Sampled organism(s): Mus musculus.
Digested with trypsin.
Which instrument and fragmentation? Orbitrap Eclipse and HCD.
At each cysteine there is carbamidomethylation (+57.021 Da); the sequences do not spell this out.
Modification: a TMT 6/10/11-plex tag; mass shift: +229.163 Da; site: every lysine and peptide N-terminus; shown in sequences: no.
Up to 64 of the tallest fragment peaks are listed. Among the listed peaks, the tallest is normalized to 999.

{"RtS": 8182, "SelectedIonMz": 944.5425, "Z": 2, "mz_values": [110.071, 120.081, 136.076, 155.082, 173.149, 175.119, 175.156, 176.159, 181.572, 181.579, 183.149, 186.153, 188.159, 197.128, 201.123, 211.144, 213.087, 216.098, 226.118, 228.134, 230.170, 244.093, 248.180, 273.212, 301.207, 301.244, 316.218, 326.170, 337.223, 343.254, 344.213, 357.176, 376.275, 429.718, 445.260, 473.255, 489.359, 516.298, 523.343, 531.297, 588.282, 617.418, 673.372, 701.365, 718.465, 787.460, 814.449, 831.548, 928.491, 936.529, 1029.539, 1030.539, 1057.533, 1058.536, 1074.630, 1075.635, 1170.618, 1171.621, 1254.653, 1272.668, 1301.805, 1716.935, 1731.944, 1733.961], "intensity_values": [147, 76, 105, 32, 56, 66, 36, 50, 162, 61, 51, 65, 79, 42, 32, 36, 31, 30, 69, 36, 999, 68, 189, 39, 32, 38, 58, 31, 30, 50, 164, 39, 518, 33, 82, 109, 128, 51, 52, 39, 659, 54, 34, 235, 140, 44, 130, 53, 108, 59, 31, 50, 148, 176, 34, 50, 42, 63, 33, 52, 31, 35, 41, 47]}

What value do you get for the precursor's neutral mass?
1887.070 Da, from (m/z − 1.00728) × 2.

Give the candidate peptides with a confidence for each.
NEDLLNEITQLK (confidence 99%)

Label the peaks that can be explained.
- 230.170: cleaved tag
- 588.282: b3
- 376.275: y1
- 701.365: b4
- 1058.536: b7 isotope
- 344.213: b1
- 1057.533: b7
- 718.465: y4
- 814.449: b5
- 489.359: y2
- 473.255: b2
- 928.491: b6
- 445.260: a2
- 244.093: internal NE
- 316.218: a1
- 617.418: y3
- 831.548: y5
- 1170.618: b8
- 357.176: internal LNE
- 228.134: internal LN
- 1074.630: y7
- 673.372: a4
- 1029.539: a7
- 216.098: internal NE-CO

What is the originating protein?
Serine-rich coiled-coil domain-containing protein 2 (Ccser2, Q3UHI0), residues 716 to 727.